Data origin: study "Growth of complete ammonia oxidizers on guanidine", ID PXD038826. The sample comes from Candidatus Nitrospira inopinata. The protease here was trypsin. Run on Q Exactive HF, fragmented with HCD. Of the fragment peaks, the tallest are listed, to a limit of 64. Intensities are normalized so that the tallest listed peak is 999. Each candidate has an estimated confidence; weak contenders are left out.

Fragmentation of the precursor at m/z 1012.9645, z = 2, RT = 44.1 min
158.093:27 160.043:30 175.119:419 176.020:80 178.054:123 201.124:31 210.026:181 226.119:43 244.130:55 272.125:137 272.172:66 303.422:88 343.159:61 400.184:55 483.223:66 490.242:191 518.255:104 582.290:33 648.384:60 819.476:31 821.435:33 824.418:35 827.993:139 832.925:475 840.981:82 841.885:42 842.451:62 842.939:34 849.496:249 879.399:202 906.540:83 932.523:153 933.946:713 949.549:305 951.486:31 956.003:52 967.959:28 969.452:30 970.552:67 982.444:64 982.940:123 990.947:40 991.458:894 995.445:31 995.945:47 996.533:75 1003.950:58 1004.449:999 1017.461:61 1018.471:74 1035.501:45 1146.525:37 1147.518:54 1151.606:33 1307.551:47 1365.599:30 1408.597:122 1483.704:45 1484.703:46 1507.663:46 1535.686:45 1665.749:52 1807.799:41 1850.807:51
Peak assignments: precursor-17^2+ (1004.449), y15^2+ (933.946), y1 (175.119), y6 (879.399), y3 (490.242), b2 (272.125), y10-17 (1408.597), y7-17 (1018.471), b5-18 (483.223), b3 (343.159), precursor-18^2+ (1003.950), a2 (244.130), b4 (400.184), y8-17 (1147.518), y13-17 (1665.749), b15 (1850.807), y9-17 (1307.551), y11-17 (1507.663), b13 (1535.686), y7 (1035.501), y13^2+ (841.885), b10 (1146.525), b6-18 (582.290), TV internal (201.124), y1-17 (158.093)
Peptide: [+43.0058]-DLAGTVTC[+57.0215]ERPYEWER
ID confidence: 75%
Observed mass: 2023.914 Da